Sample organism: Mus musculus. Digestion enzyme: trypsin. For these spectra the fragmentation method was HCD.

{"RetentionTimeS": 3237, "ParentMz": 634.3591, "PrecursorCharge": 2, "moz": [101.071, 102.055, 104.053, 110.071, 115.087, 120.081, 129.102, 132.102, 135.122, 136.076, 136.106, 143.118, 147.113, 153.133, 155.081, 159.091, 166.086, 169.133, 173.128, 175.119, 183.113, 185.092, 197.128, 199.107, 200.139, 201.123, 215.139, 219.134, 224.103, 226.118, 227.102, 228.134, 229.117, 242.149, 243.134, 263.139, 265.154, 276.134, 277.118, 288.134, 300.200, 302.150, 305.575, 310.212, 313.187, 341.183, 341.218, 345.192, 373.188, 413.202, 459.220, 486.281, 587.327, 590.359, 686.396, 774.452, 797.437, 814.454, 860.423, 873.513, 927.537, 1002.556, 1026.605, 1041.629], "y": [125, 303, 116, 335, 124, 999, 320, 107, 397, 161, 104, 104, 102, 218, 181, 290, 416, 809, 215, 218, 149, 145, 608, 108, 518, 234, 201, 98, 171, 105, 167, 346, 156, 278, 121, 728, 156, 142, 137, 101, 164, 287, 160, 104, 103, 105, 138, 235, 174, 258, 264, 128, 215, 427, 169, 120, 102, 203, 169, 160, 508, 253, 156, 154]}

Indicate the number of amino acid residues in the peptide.
Its length is 11 residues.

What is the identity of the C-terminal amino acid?
K, lysine.

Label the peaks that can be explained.
153.133: y1 | 300.200: y2 | 486.281: y3 | 587.327: y4 | 686.396: y5 | 814.454: y6 | 927.537: y7 | 1026.605: y8 | 341.183: b4 | 135.122: y1-H2O | 136.106: y1-NH3 | 224.103: b3-H2O | 313.187: a4 | 310.212: PVI internal | 341.218: VIQ internal | 101.071: immonium Q | 120.081: immonium F | 159.091: immonium W

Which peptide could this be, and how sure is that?
GSPVIQVTWFK[Label:13C(6)]
Confidence in the match: firm

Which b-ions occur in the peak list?
b4.